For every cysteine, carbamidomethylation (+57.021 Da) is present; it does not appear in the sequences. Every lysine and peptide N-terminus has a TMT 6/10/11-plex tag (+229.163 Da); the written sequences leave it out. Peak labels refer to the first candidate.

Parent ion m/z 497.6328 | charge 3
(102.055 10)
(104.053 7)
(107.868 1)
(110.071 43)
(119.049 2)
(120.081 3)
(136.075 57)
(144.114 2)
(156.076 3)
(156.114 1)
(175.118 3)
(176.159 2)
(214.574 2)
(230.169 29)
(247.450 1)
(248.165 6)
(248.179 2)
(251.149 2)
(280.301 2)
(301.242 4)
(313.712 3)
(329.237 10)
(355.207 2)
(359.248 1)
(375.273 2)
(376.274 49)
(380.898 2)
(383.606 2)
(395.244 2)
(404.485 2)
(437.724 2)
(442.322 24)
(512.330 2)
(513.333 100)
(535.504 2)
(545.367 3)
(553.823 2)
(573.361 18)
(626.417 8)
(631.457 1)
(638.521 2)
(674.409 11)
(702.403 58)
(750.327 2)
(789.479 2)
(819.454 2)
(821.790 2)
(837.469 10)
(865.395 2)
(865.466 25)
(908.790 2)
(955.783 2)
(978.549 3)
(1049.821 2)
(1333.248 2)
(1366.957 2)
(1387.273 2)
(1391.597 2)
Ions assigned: 376.27 y1, 513.33 y2, 626.42 y3, 313.71 y3²⁺, 789.48 y4, 395.24 y4²⁺, 329.24 b1, 442.32 b2, 573.36 b3, 702.40 b4, 865.47 b5, 978.55 b6, 359.25 y1-NH3, 301.24 a1, 545.37 a3, 674.41 a4, 837.47 a5, 251.15 int IH, 102.06 imm. E, 104.05 imm. M, 110.07 imm. H, 136.08 imm. Y, 230.17 cleaved tag
Assignment: VLMEYIHK
Reliability: very strong, 99%
Next best: none found
Modified residues: only the fixed ones
Mass error: +2.2 ppm
Intensity explained: 87%
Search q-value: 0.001
Source protein: Ribosomal protein L19 (NEMVEDRAFT_v1g248539, A7T1P0)
Organism: Nematostella vectensis
Residues the ladder does not order: none

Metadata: Sample: Nematostella vectensis. The sample: material: decellularized mesoglea (extracellular matrix). The digesting enzyme was trypsin. Spectrometer: Q Exactive.